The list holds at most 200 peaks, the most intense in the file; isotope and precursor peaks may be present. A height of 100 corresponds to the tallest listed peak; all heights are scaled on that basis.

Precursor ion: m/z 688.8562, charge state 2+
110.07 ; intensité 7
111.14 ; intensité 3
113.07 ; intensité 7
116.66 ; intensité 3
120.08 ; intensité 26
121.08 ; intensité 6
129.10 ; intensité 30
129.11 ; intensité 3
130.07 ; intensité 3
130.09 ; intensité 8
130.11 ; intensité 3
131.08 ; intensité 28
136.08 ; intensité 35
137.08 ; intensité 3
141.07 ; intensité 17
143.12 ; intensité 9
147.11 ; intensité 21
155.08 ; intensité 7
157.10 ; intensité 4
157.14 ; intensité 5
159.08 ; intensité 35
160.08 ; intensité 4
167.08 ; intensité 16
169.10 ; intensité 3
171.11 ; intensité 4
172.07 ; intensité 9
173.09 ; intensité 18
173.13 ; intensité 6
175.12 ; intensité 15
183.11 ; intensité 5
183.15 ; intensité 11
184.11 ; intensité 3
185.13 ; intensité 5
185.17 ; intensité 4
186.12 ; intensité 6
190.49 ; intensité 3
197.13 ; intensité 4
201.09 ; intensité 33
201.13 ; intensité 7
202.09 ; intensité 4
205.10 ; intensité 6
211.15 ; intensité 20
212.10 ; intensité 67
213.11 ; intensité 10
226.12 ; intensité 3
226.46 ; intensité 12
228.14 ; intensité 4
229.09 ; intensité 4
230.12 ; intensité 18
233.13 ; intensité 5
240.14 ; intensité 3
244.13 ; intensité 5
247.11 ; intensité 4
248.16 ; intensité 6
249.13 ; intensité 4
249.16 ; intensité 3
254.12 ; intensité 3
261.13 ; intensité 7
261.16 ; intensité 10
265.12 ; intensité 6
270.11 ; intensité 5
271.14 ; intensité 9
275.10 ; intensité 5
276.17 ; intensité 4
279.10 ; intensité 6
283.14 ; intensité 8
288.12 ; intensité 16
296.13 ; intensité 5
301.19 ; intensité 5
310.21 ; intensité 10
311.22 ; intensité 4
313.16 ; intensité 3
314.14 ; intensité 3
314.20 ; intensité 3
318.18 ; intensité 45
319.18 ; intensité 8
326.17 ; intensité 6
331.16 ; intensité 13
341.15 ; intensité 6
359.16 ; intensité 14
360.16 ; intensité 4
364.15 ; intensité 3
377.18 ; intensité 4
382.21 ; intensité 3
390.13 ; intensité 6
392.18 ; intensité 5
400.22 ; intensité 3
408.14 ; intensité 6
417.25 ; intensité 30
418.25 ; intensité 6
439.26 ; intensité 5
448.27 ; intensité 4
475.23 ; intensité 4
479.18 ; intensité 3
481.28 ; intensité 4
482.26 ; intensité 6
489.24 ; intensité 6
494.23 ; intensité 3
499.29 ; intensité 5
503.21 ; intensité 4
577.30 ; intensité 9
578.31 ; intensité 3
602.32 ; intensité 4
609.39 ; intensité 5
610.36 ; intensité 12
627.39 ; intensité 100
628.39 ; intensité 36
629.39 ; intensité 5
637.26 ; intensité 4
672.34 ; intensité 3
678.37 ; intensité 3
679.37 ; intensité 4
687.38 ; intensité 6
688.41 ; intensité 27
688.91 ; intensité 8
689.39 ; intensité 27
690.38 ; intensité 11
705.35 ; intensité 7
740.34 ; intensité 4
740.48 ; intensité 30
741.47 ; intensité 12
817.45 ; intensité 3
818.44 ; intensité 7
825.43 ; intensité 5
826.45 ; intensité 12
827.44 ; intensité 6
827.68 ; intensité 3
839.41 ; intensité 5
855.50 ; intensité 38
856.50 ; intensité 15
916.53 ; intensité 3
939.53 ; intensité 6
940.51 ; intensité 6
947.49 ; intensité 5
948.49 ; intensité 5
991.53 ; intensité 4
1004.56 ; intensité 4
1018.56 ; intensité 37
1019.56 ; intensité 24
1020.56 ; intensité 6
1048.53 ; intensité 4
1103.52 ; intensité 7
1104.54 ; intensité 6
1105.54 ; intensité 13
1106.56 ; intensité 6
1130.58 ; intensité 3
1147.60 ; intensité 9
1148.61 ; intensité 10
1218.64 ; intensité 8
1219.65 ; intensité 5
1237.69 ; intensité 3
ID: ASAEYDLPLVGNK (prob. 99%)
Modifications: none; Chemical formula: C61H97N15O21; Explained intensity: 64%; Bonds covered: 10 of 12; Protein: 2-Cys peroxiredoxin BAS1, chloroplastic (LOC123045423, A0A3B6C702); Taxon: Triticum aestivum
Interpreted peaks: y1 at 147.11 | y2 at 261.16 | y3 at 318.18 | y4 at 417.25 | y6 at 627.39 | y6++ at 314.20 | y7 at 740.48 | y8 at 855.50 | y9 at 1018.56 | y10 at 1147.60 | y11 at 1218.64 | b2 at 159.08 | b3 at 230.12 | b4 at 359.16 | y1-H2O at 129.10 | y1-NH3 at 130.09 | y2-NH3 at 244.13 | y4-NH3 at 400.22 | y6-NH3 at 610.36 | y10-NH3 at 1130.58 | b2-H2O at 141.07 | b3-H2O at 212.10 | b4-H2O at 341.15 | a2 at 131.08 | a4 at 331.16 | int(VG) at 157.10 | int(GN) at 172.07 | int(AE-CO) at 173.09 | int(LP-CO) at 183.15 | int(AE) at 201.09 | int(LP) at 211.15 | int(SAE-H2O) at 270.11 | int(VGN) at 271.14 | int(YD) at 279.10 | int(SAE) at 288.12 | int(PLV) at 310.21 | int(DLP) at 326.17 | int(EYD-H2O) at 390.13 | int(YDL) at 392.18 | int(EYD) at 408.14 | int(DLPL) at 439.26 | int(AEYD) at 479.18 | int(YDLP) at 489.24 | immonium Y at 136.08 | immonium Y isotope at 137.08 | b2 isotope at 160.08 | int(AE) isotope at 202.09 | b3-H2O isotope at 213.11 | int(PLV) isotope at 311.22 | y3 isotope at 319.18 | b4 isotope at 360.16 | y4 isotope at 418.25 | y6 isotope at 628.39 | y6 2nd isotope at 629.39 | y7 isotope at 741.47 | y8 isotope at 856.50 | y9 isotope at 1019.56 | y9 2nd isotope at 1020.56 | y10 isotope at 1148.61 | y11 isotope at 1219.65

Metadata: Proteins were proteolysed with trypsin. MS2 fragmentation method: HCD.